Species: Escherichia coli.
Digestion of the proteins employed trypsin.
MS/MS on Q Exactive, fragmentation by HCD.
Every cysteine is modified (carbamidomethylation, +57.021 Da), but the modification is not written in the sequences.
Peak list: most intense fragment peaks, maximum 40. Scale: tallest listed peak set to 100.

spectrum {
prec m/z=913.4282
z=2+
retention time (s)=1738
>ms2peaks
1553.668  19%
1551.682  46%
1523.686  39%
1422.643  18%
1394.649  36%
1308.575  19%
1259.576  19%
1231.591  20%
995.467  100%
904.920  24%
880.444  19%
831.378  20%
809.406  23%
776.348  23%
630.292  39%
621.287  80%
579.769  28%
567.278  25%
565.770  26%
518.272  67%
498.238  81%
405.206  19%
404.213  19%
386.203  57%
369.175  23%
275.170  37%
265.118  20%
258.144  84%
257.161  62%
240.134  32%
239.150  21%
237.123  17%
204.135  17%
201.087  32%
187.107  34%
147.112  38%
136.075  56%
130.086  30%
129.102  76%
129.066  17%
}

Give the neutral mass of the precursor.
1824.842 Da; that is (m/z − 1.00728) times 2.

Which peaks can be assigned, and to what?
147.112 -> y1, 275.170 -> y2, 404.213 -> y3, 567.278 -> y4, 1308.575 -> y11, 518.272 -> b4, 809.406 -> b7, 405.206 -> b7^2, 880.444 -> b8, 995.467 -> b9, 498.238 -> b9^2, 579.769 -> b10^2, 1259.576 -> b11, 630.292 -> b11^2, 1422.643 -> b12, 1551.682 -> b13, 776.348 -> b13^2, 129.102 -> y1-H2O, 130.086 -> y1-NH3, 257.161 -> y2-H2O, 258.144 -> y2-NH3, 386.203 -> y3-H2O, 621.287 -> b11-H2O^2, 187.107 -> a2, 1231.591 -> a11, 1394.649 -> a12, 1523.686 -> a13, 904.920 -> parent-NH3^2, 237.123 -> internal YT-CO, 265.118 -> internal YT, 136.075 -> Y immonium

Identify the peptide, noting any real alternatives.
DVFRPGHADYTYEQK
Posterior probability: 0.99
Could also be: none

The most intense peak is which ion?
The ion at m/z 995.467 is b9, corresponding to the first 9 residues (DVFRPGHAD), charge 1+.

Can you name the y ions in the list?
y1, y2, y3, y4 and y11.